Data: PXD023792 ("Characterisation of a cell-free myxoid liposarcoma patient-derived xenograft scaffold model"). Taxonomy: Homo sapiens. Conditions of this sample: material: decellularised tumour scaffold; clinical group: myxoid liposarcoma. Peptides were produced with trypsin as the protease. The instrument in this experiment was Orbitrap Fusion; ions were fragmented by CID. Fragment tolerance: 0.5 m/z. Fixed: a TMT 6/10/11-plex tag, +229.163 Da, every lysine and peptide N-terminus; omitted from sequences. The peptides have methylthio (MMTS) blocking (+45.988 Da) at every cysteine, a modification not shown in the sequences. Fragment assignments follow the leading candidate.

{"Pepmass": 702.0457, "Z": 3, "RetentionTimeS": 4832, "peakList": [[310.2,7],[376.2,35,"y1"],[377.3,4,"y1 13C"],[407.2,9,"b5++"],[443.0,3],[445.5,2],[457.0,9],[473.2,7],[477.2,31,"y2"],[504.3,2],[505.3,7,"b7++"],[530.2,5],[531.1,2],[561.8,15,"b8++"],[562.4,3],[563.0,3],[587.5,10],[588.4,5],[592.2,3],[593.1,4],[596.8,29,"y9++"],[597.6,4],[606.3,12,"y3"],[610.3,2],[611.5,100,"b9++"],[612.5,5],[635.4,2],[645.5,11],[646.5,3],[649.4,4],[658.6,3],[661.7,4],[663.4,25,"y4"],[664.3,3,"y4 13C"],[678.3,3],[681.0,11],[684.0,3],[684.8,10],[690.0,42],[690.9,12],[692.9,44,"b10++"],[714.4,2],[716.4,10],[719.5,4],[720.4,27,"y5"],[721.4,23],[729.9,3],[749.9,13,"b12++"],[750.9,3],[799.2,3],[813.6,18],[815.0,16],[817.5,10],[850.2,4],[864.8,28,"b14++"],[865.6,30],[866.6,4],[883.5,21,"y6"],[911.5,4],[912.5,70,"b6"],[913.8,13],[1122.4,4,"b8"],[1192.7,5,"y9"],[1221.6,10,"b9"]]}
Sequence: CYTAVVPLVYGGETK
Confidence in the match: near certain, 99%
PTMs: only the fixed ones | Calculated monoisotopic mass: 2103.1150 Da | Precursor error: +0.1 ppm | Cleavages seen: 10 of 14 | Source protein: Immunoglobulin J chain (JCHAIN, P01591) | Residues: 131-145 | Taxon: Homo sapiens